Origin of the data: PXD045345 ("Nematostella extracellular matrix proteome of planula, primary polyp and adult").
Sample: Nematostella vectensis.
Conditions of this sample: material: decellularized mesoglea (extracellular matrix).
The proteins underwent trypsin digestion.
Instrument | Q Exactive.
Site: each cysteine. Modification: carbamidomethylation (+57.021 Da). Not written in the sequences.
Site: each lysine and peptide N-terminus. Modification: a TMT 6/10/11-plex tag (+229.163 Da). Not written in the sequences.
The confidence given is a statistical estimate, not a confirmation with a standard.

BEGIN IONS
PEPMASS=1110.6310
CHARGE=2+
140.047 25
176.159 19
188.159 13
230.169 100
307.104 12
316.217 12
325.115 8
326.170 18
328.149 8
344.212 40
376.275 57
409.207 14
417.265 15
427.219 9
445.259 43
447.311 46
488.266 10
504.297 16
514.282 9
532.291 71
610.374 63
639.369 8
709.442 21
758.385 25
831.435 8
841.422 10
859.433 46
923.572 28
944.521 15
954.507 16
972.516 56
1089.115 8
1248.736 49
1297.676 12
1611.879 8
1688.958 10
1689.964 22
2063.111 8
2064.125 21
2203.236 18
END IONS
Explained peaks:
376.275 → y(1) +K
447.311 → y(2) +A
610.374 → y(3) +Y
709.442 → y(4) +V
923.572 → y(6) +TL
1248.736 → y(9) +PLD
1688.958 → y(13)
344.212 → b(1) +N
445.259 → b(2) +T
532.291 → b(3) +S
758.385 → b(5) +PE
859.433 → b(6) +T
972.516 → b(7) +L
1297.676 → b(10) +PLD
514.282 → b(3)-H2O
841.422 → b(6)-H2O
954.507 → b(7)-H2O
316.217 → a(1)
417.265 → a(2)
504.297 → a(3)
831.435 → a(6)
944.521 → a(7)
326.170 → internal-PLD
328.149 → internal-PET
427.219 → internal-PLDT
639.369 → internal-PLDTLV
230.169 → whole tag
Sequence: NTSPETLPLDTLVYAK
Assignment confidence: 99%
Mods: only the fixed ones; Chemical formula: C95[13C]8H168N20[15N]2O31; Bonds covered: 11 of 15; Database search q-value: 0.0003; Protein: carbamoyl-phosphate synthase (ammonia) (NEMVEDRAFT_v1g10511, A7SSG4); Protein positions: 846-861; Organism: Nematostella vectensis; Measured neutral mass: 2219.247 Da